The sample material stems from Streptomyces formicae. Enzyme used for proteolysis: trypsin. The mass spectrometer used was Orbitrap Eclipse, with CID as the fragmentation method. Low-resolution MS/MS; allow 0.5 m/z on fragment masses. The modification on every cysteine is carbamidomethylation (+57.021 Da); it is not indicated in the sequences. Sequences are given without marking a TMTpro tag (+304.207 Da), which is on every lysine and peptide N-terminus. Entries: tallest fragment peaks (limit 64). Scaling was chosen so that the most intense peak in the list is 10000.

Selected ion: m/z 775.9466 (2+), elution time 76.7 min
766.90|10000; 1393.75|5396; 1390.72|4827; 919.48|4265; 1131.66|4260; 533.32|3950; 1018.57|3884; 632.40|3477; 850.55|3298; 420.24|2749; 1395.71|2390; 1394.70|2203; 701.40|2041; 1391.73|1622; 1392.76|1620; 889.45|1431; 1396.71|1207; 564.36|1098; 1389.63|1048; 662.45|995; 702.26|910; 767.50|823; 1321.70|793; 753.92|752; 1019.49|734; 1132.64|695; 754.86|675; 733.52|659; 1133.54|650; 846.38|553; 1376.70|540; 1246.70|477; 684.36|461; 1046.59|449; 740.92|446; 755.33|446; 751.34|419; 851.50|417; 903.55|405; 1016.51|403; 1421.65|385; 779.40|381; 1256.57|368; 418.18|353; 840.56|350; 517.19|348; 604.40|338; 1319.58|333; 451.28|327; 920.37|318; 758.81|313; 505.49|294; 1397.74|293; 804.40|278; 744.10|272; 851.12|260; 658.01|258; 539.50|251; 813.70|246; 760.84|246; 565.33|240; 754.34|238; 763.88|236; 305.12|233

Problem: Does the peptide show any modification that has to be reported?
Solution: Negative.

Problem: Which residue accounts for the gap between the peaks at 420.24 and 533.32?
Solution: Measured gap 113.08 versus residue mass 113.08: a match to leucine or isoleucine (L/I).

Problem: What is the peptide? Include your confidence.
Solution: DLVFAPVSATAR (99%)

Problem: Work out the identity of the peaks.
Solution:
  418.18 y4
  701.40 y7
  919.48 y9
  1018.57 y10
  1131.66 y11
  420.24 b1
  533.32 b2
  632.40 b3
  779.40 b4
  850.55 b5
  1046.59 b7
  1376.70 b11
  684.36 y7-NH3
  754.34 y8-H2O
  755.33 y8-NH3
  766.90 parent-H2O++
  702.26 y7 isotope
  920.37 y9 isotope
  1019.49 y10 isotope
  1132.64 y11 isotope